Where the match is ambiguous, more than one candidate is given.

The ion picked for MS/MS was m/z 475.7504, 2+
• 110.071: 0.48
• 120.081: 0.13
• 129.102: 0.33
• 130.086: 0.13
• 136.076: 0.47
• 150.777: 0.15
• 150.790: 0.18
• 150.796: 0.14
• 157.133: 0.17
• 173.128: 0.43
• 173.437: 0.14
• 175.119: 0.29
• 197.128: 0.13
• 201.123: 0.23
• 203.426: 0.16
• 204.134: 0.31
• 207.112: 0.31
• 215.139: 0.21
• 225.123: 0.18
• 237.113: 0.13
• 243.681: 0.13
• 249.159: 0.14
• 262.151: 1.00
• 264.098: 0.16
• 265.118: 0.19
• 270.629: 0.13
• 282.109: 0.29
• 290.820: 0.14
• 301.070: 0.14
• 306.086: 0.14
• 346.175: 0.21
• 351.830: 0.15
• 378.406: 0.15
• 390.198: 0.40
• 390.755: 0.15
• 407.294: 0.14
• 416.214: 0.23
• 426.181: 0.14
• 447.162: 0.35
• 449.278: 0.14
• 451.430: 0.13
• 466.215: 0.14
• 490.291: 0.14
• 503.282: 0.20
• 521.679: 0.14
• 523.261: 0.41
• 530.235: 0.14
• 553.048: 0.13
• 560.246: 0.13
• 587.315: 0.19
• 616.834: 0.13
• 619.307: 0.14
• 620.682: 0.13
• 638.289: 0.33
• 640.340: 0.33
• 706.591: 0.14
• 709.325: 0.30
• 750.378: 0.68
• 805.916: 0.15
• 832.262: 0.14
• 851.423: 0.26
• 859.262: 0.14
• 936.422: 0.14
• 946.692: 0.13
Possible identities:
#1 VTYIPDSR (firm, 99%)
Molecular formula: C42H67N11O14 | Calculated monoisotopic mass: 949.4869 Da | Matched intensity: 27% | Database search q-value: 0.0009 | Protein match: MoaB/Mog domain-containing protein (CHLRE_01g026650v5, A0A2K3E6I2) | Location: 81-88 | Protein's organism: Chlamydomonas reinhardtii | Order not fixed by the main ion series: I4-D6
What each peak is: 136.076: immonium Y; 173.128: a2; 175.119: y1; 201.123: b2; 262.151: y2; 346.175: b3-H2O; 587.315: y5; 750.378: y6; 851.423: y7

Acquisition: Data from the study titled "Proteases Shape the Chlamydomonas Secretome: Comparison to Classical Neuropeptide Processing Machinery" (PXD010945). The material is from Chlamydomonas reinhardtii. Peptides were generated by digestion with trypsin. Acquisition was done on Orbitrap Fusion.